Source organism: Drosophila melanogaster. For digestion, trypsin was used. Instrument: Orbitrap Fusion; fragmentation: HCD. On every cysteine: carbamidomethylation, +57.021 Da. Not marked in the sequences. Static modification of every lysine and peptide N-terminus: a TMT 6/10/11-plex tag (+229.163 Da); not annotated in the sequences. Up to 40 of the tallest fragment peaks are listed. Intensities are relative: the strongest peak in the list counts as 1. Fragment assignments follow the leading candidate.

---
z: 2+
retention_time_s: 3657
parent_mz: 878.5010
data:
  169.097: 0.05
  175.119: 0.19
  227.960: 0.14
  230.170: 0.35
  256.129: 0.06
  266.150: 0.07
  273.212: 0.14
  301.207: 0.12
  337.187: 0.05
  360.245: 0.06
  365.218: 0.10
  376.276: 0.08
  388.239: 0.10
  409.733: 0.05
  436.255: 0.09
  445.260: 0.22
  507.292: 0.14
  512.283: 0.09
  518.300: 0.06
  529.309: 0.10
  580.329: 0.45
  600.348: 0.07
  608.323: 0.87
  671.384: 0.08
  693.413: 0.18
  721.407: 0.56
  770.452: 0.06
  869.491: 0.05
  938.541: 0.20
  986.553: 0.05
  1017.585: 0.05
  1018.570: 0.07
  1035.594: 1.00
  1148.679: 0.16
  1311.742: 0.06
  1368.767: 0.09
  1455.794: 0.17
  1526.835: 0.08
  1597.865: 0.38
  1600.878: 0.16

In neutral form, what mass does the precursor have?
1754.987 Da, where the mass equals 2 times (m/z − 1.00728).

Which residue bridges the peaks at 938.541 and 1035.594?
The residue mass of proline (P) is 97.053, which matches the gap of 97.053.

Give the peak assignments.
169.097 = PA internal, 175.119 = y1, 230.170 = tag ion, 256.129 = PAS internal, 266.150 = PPA internal, 273.212 = a1, 301.207 = b1, 360.245 = a2, 365.218 = PPAV internal, 388.239 = b2, 436.255 = PPAVA internal, 445.260 = b3, 507.292 = PPAVAA internal, 512.283 = y5-NH3, 518.300 = y11++, 529.309 = y5, 580.329 = a4, 600.348 = y6, 608.323 = b4, 671.384 = y7, 693.413 = a5, 721.407 = b5, 770.452 = y8, 869.491 = precursor-H2O++, 938.541 = y10, 986.553 = b8, 1017.585 = y11-H2O, 1018.570 = y11-NH3, 1035.594 = y11, 1148.679 = y12, 1311.742 = y13, 1368.767 = y14, 1455.794 = y15

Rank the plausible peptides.
ASGYLPPAVAAPASVR
How sure: 0.99
Other possibilities: nothing close

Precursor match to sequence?
The computed m/z is 878.5014; the error is therefore -0.4 ppm.